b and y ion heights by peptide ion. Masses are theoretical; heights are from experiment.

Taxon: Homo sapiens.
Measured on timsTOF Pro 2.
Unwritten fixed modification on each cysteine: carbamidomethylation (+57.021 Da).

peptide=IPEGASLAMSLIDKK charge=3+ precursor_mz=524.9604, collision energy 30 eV
275.208	440	y2
352.221	999	y6++
390.235	532	y3
397.208	119	b4
417.741	403	y7++
468.245	202	b5
503.319	92	y4
555.277	614	b6
616.403	238	y5
668.361	495	b7
703.435	596	y6
739.398	229	b8
834.475	422	y7
870.439	550	b9
905.512	376	y8
1018.597	229	y9
1233.687	92	y12

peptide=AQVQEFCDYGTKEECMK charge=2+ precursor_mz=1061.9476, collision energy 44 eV
438.184	384	y3
696.269	423	y5
824.364	999	y6
1145.497	807	y9
1260.524	384	y10
1420.554	423	y11

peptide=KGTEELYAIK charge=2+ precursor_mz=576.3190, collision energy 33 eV
331.234	650	y3
416.214	967	b4
494.297	999	y4
607.381	396	y5
658.341	809	b6
821.404	809	b7
865.467	412	y7
892.441	206	b8
1005.525	190	b9
1023.536	983	y9

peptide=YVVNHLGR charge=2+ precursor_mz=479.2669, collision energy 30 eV
263.139	476	b2
345.224	464	y3
482.283	333	y4
596.326	738	y5
695.395	999	y6
794.463	131	y7

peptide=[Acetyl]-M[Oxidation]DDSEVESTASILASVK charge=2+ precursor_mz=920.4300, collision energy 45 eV
420.107	999	b3
507.139	336	b4
630.419	495	y6
636.182	112	b5
735.250	196	b6
788.488	672	y8
889.535	430	y9
976.567	224	y10
1105.610	420	y11
1204.678	401	y12
1210.442	93	b11

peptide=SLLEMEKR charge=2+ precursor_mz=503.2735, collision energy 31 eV
201.123	42	b2
303.214	333	y2
314.207	88	b3
432.257	310	y3
563.297	827	y4
692.340	999	y5
805.424	639	y6